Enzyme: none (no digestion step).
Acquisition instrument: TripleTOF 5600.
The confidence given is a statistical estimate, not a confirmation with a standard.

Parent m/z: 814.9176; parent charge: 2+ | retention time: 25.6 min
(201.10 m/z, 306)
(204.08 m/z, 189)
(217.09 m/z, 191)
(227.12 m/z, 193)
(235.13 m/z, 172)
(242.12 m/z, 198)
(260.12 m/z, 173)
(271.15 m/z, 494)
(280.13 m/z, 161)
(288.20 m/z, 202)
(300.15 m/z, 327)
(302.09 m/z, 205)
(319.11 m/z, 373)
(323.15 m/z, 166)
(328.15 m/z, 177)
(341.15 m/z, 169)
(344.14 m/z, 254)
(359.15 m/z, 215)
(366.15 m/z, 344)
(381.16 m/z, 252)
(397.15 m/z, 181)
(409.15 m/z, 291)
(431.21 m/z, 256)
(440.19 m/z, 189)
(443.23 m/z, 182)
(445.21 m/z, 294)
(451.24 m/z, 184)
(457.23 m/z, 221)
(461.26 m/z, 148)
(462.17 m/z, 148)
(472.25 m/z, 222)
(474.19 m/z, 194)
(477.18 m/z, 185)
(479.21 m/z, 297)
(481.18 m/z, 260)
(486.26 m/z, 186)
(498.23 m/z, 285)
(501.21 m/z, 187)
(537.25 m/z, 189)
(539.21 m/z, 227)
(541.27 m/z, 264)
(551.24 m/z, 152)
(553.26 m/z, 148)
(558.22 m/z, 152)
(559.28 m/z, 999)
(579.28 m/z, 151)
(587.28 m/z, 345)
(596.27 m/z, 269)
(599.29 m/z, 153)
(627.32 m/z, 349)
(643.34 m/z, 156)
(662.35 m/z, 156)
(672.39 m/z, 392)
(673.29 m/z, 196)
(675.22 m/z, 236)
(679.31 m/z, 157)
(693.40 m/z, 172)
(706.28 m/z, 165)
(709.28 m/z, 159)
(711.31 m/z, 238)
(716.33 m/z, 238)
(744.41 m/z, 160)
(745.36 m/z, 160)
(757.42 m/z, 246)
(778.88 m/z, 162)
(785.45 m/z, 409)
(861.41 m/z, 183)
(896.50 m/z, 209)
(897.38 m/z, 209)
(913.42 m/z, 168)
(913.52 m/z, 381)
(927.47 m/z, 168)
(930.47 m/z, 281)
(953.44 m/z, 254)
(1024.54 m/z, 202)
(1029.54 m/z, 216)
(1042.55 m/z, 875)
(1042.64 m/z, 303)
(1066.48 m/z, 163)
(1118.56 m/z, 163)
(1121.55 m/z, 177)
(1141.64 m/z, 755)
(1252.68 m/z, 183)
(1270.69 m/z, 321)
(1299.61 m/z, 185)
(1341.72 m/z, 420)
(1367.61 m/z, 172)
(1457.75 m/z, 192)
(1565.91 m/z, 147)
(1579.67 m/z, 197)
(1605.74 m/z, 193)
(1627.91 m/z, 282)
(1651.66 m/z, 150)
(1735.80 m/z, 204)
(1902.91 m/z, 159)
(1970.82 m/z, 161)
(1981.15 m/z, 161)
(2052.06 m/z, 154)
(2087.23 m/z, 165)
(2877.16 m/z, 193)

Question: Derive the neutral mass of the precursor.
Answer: 1627.821 Da, calculated as (m/z − 1.00728) × 2.

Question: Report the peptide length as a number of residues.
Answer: Residue count: 15.

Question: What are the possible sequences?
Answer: ASEAEVEQLLSERAP
Certainty: confident

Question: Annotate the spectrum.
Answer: 472.25: y4, 559.28: y5, 672.39: y6, 785.45: y7, 913.52: y8, 1042.55: y9, 1141.64: y10, 1270.69: y11, 1341.72: y12, 359.15: b4, 587.28: b6, 716.33: b7, 541.27: y5-H2O, 896.50: y8-NH3, 1024.54: y9-H2O, 1252.68: y11-H2O, 627.32: y11-NH3^2, 662.35: y12-H2O^2, 341.15: b4-H2O, 260.12: a3

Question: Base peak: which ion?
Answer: It is y5 at m/z 559.28: the last 5 residues (SERAP), charge 1+.

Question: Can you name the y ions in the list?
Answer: y4, y5, y6, y7, y8, y9, y10, y11 and y12.

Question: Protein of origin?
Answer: Legumain (LGMN, Q99538), residues 358 to 372.

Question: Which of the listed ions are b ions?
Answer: b4, b6 and b7.